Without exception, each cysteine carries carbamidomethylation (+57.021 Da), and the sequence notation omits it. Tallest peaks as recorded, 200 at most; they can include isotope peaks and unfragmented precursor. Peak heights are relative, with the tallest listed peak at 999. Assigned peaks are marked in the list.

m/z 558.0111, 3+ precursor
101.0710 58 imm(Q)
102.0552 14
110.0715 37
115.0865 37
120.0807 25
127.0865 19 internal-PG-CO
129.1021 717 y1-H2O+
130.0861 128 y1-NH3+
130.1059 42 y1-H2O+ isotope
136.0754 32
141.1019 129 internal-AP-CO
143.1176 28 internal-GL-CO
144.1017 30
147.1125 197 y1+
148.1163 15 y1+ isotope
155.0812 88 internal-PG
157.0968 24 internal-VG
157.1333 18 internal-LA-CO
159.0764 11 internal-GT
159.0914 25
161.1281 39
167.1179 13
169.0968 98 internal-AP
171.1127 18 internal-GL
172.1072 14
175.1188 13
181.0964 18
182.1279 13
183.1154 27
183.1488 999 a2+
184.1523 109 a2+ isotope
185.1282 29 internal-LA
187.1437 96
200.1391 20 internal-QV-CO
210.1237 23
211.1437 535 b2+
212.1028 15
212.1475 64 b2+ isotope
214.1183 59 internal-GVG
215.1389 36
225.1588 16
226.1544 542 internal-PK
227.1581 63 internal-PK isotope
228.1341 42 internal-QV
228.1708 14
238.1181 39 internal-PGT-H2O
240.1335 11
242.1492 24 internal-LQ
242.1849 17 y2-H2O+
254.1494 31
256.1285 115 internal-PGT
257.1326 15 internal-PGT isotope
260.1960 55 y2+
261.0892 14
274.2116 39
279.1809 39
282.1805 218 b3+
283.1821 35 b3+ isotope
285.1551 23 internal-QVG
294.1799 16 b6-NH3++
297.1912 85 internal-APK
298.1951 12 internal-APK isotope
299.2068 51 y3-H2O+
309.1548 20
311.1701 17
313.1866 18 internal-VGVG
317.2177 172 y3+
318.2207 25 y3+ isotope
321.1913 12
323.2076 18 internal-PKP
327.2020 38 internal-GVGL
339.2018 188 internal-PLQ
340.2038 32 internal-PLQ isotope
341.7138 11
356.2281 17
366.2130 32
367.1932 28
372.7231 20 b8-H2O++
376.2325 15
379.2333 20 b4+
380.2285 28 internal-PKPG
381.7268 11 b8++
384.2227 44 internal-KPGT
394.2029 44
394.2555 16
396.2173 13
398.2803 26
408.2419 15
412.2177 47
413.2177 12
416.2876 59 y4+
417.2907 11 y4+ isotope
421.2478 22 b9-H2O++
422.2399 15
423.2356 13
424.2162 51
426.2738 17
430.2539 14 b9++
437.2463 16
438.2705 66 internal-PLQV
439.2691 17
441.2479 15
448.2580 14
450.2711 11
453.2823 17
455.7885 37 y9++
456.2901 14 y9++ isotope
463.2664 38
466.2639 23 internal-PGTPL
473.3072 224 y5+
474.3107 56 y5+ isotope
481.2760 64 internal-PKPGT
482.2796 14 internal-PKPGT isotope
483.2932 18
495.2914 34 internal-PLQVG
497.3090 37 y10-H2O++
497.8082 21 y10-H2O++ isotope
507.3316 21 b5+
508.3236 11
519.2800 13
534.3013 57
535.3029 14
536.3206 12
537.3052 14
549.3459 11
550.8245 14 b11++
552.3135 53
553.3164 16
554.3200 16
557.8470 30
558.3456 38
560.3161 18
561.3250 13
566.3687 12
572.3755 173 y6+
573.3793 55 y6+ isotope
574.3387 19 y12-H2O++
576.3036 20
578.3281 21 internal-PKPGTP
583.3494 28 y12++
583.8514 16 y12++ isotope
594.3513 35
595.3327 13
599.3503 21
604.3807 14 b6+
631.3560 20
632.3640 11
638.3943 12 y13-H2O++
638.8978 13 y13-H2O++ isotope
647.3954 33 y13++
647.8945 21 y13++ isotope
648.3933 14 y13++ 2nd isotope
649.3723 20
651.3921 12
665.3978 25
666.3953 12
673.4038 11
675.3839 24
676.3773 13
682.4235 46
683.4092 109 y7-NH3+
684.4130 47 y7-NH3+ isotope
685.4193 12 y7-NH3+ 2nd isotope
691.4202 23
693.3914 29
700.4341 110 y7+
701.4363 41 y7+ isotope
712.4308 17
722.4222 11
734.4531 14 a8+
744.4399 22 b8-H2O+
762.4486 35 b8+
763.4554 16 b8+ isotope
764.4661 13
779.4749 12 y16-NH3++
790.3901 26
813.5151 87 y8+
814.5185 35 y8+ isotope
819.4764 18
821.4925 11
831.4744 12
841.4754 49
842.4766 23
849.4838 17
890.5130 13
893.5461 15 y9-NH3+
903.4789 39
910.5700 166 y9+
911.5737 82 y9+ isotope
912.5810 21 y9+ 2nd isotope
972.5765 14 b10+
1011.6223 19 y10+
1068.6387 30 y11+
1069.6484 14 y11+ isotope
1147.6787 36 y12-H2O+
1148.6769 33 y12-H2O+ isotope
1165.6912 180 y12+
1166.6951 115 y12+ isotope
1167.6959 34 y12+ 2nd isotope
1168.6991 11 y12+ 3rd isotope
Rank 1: PLAPKPGTPLQVGVGLK
Chance of being right: 99%
Alternatives: none in contention
PTMs: none
Chemical formula: C78H134N20O20
Theoretical neutral mass: 1671.0083 Da
Mass error: +1.9 ppm
Share of listed intensity explained: 78%
Bond coverage: 15 of 16
Precursor neutral mass: 1671.011 Da

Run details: Digestion of the proteins employed trypsin. The instrument was Q Exactive, and the fragmentation method was HCD.